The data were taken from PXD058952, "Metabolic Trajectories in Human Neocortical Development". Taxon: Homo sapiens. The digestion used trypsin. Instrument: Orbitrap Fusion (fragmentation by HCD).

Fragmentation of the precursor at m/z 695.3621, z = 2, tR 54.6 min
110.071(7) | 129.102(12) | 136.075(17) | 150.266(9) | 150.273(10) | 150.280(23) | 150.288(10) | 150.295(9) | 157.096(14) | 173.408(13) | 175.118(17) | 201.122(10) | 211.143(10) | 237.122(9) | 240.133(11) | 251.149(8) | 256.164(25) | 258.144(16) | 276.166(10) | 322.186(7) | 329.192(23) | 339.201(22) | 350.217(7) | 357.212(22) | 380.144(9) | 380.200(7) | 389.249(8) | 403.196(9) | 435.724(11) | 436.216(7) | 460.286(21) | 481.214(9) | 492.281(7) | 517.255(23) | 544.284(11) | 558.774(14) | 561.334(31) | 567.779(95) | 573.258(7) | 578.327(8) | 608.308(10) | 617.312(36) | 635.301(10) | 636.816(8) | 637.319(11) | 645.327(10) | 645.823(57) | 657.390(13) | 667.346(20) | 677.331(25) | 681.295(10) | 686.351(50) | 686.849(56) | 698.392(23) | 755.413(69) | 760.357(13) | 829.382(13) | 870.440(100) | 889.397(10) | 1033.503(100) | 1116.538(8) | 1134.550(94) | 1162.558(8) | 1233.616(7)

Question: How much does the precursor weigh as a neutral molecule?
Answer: It is 1388.710 Da, since (m/z − 1.00728) × 2 gives that value.

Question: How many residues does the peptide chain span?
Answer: It contains 12 residues.

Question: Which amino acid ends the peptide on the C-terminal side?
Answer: Arginine (R).

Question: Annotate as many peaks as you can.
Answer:
175.118 y1 +R
389.249 y3 +TL
1033.503 y9
517.255 y9++
645.823 y11++ +KE
357.212 b3 +VKE
608.308 b11++
573.258 y10-NH3++
636.816 y11-H2O++
211.143 b2-NH3
339.201 b3-H2O
686.351 p-H2O++
686.849 p-NH3++
380.144 internal DYT
110.071 Imm-H
136.075 Imm-Y
637.319 y11-H2O++ M+1

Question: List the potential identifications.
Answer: VKESAAHDYTLR
Estimated probability: 0.99
Close rivals: nothing close